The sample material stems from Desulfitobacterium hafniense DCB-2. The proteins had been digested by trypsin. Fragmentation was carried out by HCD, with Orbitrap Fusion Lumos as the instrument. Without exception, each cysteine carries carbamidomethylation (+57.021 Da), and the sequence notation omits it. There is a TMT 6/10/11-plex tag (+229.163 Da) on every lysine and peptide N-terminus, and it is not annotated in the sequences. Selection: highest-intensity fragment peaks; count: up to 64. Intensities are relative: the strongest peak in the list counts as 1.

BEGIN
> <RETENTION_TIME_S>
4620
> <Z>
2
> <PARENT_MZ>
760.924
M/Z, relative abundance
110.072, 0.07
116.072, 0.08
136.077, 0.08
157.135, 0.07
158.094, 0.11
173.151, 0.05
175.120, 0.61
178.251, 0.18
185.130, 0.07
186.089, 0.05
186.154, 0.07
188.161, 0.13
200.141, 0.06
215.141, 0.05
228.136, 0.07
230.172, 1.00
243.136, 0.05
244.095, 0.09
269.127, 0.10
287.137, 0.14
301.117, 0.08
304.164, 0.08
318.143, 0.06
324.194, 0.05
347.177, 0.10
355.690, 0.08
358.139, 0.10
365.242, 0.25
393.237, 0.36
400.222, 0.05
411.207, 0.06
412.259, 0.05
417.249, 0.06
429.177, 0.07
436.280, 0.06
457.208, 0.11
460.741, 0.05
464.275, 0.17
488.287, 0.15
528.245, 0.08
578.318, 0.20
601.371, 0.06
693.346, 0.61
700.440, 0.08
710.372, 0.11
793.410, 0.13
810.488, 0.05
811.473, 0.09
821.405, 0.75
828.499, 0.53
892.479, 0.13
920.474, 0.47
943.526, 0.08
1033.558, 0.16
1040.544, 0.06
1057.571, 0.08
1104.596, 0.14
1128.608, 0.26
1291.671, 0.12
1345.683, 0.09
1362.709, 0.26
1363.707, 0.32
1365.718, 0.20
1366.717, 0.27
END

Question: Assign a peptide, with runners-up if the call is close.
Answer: YANDQVIAIER
P(correct): 99%

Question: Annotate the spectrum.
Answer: Y immonium (136.08), int. IA-CO (157.14), y1-NH3 (158.09), y1 (175.12), int. IA (185.13), int. AN (186.09), int. QV-CO (200.14), int. IE-CO (215.14), int. QV (228.14), intact tag (230.17), int. IE (243.14), int. DQ (244.10), y2-NH3 (287.14), int. AND (301.12), y2 (304.16), int. NDQ (358.14), a1 (365.24), b1 (393.24), y3-NH3 (400.22), int. QVIA (412.26), y3 (417.25), int. ANDQ (429.18), a2 (436.28), int. NDQV (457.21), b2 (464.28), y4 (488.29), b3 (578.32), y5 (601.37), b4 (693.35), y6 (700.44), a5 (793.41), y7-H2O (810.49), y7-NH3 (811.47), b5 (821.41), y7 (828.50), a6 (892.48), b6 (920.47), y8 (943.53), b7 (1033.56), y9-NH3 (1040.54), y9 (1057.57), b8 (1104.60), y10 (1128.61)

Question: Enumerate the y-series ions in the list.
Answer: y1, y2, y3, y4, y5, y6, y7, y8, y9 and y10.

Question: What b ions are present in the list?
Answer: b1, b2, b3, b4, b5, b6, b7 and b8.

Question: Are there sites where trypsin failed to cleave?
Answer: Missed cleavages: none.